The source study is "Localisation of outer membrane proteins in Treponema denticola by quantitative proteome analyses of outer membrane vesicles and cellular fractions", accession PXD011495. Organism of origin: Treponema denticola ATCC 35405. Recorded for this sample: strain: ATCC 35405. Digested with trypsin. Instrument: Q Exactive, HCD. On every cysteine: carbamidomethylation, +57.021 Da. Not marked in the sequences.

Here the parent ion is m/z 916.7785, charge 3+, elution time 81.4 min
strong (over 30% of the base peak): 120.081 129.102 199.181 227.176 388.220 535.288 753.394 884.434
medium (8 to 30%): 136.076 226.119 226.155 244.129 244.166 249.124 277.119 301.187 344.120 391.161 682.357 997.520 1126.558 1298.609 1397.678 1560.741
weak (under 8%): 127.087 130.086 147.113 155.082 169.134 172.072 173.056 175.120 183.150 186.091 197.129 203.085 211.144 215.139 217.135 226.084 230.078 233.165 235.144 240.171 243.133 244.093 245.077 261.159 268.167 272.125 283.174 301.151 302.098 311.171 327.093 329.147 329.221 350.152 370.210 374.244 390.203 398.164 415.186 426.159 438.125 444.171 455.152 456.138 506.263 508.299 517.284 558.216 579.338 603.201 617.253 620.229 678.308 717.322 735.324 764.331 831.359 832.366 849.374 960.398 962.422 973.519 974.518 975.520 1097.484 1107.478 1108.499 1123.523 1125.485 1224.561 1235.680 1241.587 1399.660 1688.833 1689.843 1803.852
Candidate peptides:
  IIFENGGDVDKYVGDEIMAFFSGPK (prob. 99%)
Mods: none | Intensity explained: 80% | Cleavages seen: 19 of 24 | Protein: Adenylate/guanylate cyclase catalytic domain protein (TDE_0401, Q73QP2) | Residues: 580-604 | Protein's organism: Treponema denticola | Observed mass: 2747.314 Da
Peak assignments:
120.081 → Imm-F
127.087 → int. GP-CO
129.102 → y1-H2O
130.086 → y1-NH3
136.076 → Imm-Y
147.113 → y1
155.082 → int. GP
172.072 → int. NG
173.056 → int. GD
199.181 → a2
203.085 → int. MA
215.139 → int. EI-CO
226.084 → int. EN-H2O
226.155 → y2-H2O
227.176 → b2
230.078 → int. GGD
233.165 → int. IF-CO
243.133 → int. EI
244.093 → int. EN
244.129 → int. DK
244.166 → y2
245.077 → int. DE
249.124 → int. FE-CO
261.159 → int. IF
272.125 → int. GDV
277.119 → int. FE
283.174 → y3-H2O
301.187 → y3
302.098 → int. GDE
329.147 → int. GGDV
344.120 → int. NGGD
350.152 → int. MAF
370.210 → y4-H2O
374.244 → b3
388.220 → y4
390.203 → int. IFE
391.161 → int. FEN
415.186 → int. GDEI
506.263 → int. VDKY
535.288 → y5
682.357 → y6
753.394 → y7
884.434 → y8
997.520 → y9
1123.523 → y21(2+)
1126.558 → y10
1241.587 → y11
1298.609 → y12
1397.678 → y13
1560.741 → y14
1688.833 → y15
1689.843 → y15 M+1
1803.852 → y16